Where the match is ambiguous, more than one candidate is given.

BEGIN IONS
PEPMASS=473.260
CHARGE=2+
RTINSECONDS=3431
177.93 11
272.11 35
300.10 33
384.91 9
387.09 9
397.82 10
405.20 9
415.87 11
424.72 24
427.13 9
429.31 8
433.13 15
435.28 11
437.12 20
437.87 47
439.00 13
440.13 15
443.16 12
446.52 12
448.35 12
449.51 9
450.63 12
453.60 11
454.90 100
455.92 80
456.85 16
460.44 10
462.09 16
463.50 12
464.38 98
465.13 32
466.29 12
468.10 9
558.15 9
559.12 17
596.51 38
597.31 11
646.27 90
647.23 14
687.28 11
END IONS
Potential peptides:
1) WISSSLPR [0.90]
Molecular formula: C43H68N12O12; Monoisotopic mass: 944.5080 Da; Cleavages seen: 2 of 7; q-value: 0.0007
Peak assignments: 272.11 y2 or a2, 300.10 b2, 387.09 b3, 464.38 parent-H2O++, 465.13 parent-NH3++, 559.12 y5, 646.27 y6, 647.23 y6 iso1

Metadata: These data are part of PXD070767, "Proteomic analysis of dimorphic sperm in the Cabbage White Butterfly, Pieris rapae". Species: Pieris rapae rapae. The study characterizes the sperm proteome of the Cabbage White butterfly, comparing fertilizing eupyrene sperm with anucleate apyrene sperm. Sperm morphs were separated by panning from wild-caught adult males, pooled three males per biological replicate (six per morph), and analyzed label-free with technical replicates. Recorded for this sample: health: wild-caught adult male. Digestion enzyme: trypsin. The spectra come from Orbitrap Fusion Lumos, and fragmentation was by CID. MS2 resolution: low (0.5 m/z tolerance).